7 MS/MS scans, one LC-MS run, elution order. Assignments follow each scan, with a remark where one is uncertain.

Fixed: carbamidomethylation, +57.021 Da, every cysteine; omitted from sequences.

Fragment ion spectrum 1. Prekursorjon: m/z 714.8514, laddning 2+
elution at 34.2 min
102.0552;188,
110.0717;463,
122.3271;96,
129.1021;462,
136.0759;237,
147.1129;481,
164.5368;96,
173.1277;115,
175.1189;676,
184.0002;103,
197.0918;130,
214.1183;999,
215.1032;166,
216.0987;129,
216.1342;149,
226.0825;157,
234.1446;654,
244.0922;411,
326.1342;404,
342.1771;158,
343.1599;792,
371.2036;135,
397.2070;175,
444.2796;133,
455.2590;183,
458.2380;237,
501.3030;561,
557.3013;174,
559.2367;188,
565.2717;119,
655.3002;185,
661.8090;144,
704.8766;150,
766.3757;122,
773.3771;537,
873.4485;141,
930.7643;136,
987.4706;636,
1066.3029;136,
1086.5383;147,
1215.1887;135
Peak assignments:
* 147.1129 = y1 +K
* 234.1446 = y2 +S
* 371.2036 = y3 +H
* 458.2380 = y4 +S
* 557.3013 = y5 +V
* 773.3771 = y7 +SE
* 987.4706 = y9 +DV
* 1086.5383 = y10 +V
* 214.1183 = b2 +VN
* 343.1599 = b3 +E
* 129.1021 = y1-H2O
* 216.1342 = y2-H2O
* 197.0918 = b2-NH3
* 326.1342 = b3-NH3
* 215.1032 = internal VD
* 216.0987 = internal NE-CO
* 226.0825 = internal NE-H2O
* 244.0922 = internal NE
* 102.0552 = Imm-E
* 110.0717 = Imm-H
Ranking:
- VNEVDVSEVSHSK	99%
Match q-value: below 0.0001 | Neutral mass: 1427.688 Da

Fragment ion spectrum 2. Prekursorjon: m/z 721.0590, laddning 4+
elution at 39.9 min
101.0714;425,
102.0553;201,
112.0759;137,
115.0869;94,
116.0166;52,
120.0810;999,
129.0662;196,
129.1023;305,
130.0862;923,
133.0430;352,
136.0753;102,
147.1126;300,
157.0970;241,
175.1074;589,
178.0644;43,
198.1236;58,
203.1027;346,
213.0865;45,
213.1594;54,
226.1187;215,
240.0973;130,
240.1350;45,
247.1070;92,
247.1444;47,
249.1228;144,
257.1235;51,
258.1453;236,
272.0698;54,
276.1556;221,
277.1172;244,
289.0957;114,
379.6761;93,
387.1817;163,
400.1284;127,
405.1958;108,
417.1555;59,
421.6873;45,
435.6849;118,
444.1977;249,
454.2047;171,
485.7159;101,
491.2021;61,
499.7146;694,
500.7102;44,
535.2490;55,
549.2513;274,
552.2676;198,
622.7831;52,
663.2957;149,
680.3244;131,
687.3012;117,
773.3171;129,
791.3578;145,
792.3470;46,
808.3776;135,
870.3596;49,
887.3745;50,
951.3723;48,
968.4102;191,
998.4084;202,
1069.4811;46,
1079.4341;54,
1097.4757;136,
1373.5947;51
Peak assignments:
* 147.1126 = y1 +K
* 276.1556 = y2 +E
* 405.1958 = y3 +E
* 203.1027 = y3++
* 379.6761 = y6++ +HSE
* 258.1453 = b2 +KE
* 998.4084 = b9
* 499.7146 = b9++
* 129.1023 = y1-H2O
* 130.0862 = y1-NH3
* 387.1817 = y3-H2O
* 240.1350 = b2-H2O
* 549.2513 = b5-H2O
* 491.2021 = b9-NH3++
* 101.0714 = Imm-Q
* 102.0553 = Imm-E
Ranking:
- KEGDHSSQEGDEDPEQRQAHSEEEK	90%
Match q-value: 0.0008 | Neutral mass: 2880.207 Da

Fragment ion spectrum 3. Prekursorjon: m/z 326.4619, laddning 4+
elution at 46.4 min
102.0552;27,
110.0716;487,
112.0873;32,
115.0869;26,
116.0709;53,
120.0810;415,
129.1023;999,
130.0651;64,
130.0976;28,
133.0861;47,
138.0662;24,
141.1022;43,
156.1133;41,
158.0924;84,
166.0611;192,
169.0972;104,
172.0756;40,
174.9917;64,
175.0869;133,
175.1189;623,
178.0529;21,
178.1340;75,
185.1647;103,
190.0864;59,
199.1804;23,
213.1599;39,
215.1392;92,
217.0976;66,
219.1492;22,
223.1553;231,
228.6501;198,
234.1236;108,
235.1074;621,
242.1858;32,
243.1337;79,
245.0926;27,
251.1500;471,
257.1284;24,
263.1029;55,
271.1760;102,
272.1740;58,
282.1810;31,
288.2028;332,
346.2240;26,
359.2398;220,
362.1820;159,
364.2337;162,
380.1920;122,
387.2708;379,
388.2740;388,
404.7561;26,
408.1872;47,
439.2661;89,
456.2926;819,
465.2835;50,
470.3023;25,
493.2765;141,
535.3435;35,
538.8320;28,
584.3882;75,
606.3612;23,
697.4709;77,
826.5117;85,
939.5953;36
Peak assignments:
* 175.1189 = y1 +R
* 288.2028 = y2 +I
* 359.2398 = y3 +A
* 456.2926 = y4 +P
* 228.6501 = y4++
* 584.3882 = y5 +K
* 697.4709 = y6 +I
* 826.5117 = y7 +E
* 939.5953 = y8 +L
* 470.3023 = y8++
* 538.8320 = y9++ +H
* 364.2337 = b3 +LIH
* 606.3612 = b5 +LE
* 158.0924 = y1-NH3
* 271.1760 = y2-NH3
* 439.2661 = y4-NH3
* 404.7561 = y7-H2O++
* 346.2240 = b3-H2O
* 199.1804 = a2
* 282.1810 = internal PAI
* 362.1820 = internal HLE-H2O
* 380.1920 = internal HLE
* 493.2765 = internal IHLE
* 102.0552 = Imm-E
* 110.0716 = Imm-H
* 112.0873 = Imm-R-NH3
Ranking:
- LIHLEIKPAIR	99%
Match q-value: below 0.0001 | Neutral mass: 1301.818 Da

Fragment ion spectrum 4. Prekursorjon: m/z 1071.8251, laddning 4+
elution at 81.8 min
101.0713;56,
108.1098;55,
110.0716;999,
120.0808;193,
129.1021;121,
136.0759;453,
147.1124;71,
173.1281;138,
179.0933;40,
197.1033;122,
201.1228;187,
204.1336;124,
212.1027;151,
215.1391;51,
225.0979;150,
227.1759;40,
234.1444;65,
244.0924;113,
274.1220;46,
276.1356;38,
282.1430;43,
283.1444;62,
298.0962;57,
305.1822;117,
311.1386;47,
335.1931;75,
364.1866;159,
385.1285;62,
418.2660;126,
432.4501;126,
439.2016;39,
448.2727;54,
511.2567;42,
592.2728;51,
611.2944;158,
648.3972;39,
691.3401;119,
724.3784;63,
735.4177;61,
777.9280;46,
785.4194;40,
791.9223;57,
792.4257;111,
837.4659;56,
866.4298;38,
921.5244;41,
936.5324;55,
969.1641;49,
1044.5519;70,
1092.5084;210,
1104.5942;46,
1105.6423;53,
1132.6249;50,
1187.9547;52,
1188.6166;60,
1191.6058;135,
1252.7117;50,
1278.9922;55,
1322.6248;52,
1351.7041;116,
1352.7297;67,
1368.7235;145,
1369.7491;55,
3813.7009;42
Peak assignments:
* 147.1124 = y1 +K
* 234.1444 = y2 +S
* 335.1931 = y3 +T
* 448.2727 = y4 +L
* 648.3972 = y6 +TV
* 735.4177 = y7 +S
* 921.5244 = y9 +SV
* 1105.6423 = y11 +LA
* 1252.7117 = y12 +F
* 1351.7041 = y26++
* 227.1759 = b2 +LL
* 611.2944 = b5 +SHC
* 724.3784 = b6 +L
* 837.4659 = b7 +L
* 936.5324 = b8 +V
* 791.9223 = b14++
* 129.1021 = y1-H2O
* 385.1285 = internal SHC
* 110.0716 = Imm-H
* 120.0808 = Imm-F
Ranking:
- LLSHCLLVTLASHHPADFTPAVHASLDKFLASVSTVLTSK	45%
- LLSHCLLVTLASHHPADFTPAVHASLDKFIASVSTVLTSK	45%
These differ only by I and L, which have the same mass.
Neutral mass: 4283.271 Da

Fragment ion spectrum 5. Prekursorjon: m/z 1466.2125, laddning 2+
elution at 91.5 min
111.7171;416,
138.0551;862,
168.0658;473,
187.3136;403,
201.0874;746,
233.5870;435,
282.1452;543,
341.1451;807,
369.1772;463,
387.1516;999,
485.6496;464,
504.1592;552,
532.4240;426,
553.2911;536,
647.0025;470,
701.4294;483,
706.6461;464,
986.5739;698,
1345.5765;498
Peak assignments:
* 701.4294 = y7
* 986.5739 = y10 +LTA
* 201.0874 = b2 +EA
* 282.1452 = b3-H2O
* 341.1451 = internal PEN
* 387.1516 = internal VGDD
Ranking:
- EAVGDDESVPENVLNFDDLTADALAALK	60%
- another sequence or form	40%
Neutral mass: 2930.410 Da

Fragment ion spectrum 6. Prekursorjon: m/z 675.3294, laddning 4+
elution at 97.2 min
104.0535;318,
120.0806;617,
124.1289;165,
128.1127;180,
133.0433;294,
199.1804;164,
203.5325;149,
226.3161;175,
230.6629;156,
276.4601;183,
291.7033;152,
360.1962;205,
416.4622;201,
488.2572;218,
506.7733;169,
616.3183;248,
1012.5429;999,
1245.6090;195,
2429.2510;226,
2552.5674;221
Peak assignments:
* 360.1962 = y3 +QGR
* 488.2572 = y4 +Q
* 616.3183 = y5 +Q
* 1012.5429 = y9
* 506.7733 = y9++
* 104.0535 = Imm-M
* 120.0806 = Imm-F
* 133.0433 = Imm-C(cam)
Ranking:
- DACFTSLMNTLMTSLPSLVQQQGR	60%
- another sequence or form	40%
Neutral mass: 2697.288 Da

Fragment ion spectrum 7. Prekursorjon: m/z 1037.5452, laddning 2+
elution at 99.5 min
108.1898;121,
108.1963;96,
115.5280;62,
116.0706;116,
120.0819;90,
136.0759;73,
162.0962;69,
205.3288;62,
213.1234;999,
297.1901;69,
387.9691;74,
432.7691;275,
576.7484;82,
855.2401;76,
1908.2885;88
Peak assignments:
* 116.0706 = y1 +P
* 213.1234 = y2 +P
* 120.0819 = Imm-F
* 136.0759 = Imm-Y
Ranking:
- GESGFFPINYVEVIVPLPP	60%
- another sequence or form	40%
Neutral mass: 2073.076 Da

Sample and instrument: Material from Mus musculus was analysed. Sample conditions: strain: C57BL/6J; material: hippocampus; time: 7 days after status epilepticus induction. enzyme=trypsin. Data were collected on Q Exactive.